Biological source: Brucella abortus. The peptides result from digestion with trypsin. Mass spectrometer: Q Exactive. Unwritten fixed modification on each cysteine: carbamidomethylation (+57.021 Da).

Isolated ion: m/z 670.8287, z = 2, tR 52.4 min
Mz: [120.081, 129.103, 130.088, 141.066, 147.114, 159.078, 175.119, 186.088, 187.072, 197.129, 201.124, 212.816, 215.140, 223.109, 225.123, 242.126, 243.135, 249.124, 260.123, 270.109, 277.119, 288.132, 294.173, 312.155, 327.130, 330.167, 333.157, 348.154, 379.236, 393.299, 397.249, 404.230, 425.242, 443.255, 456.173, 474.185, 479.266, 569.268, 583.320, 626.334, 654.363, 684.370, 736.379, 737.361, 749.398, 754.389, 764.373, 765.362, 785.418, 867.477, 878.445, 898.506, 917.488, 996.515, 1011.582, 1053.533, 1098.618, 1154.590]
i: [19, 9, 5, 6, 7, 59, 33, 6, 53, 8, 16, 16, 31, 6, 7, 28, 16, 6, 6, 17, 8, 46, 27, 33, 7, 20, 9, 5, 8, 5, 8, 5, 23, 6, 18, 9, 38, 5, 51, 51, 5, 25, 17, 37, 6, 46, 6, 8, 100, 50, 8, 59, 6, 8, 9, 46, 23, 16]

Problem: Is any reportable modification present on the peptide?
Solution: None.

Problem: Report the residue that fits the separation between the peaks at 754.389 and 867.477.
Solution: The gap comes to 113.088. The residue that fits is leucine or isoleucine (L/I), residue mass 113.084.

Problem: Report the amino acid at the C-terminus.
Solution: Lysine (K).

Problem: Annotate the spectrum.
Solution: y1 +K 147.11, y4 +GQF 479.27, y5 +F 626.33, y6 +Q 754.39, y7 +I 867.48, y8 +E 996.52, y9 +G 1053.53, y10 +T 1154.59, b2 +DA 187.07, b5 +TGE 474.19, y1-H2O 129.10, y1-NH3 130.09, y3-H2O 404.23, y6-NH3 737.36, b3-H2O 270.11, b4-H2O 327.13, b5-H2O 456.17, b6-H2O 569.27, a2 159.08, a3 260.12, int GQ 186.09, int QFG 333.16, imm. F 120.08

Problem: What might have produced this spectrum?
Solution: DATGEIQFGQFK, 99%
Looks chimeric with: ELSLITTPPVDR/2 at m/z 670.88, with y1 175.12, b2 243.14, b3 330.17, b4 443.26, y5 583.32, y6 684.37, y7 785.42, y8 898.51, y9 1011.58, y10 1098.62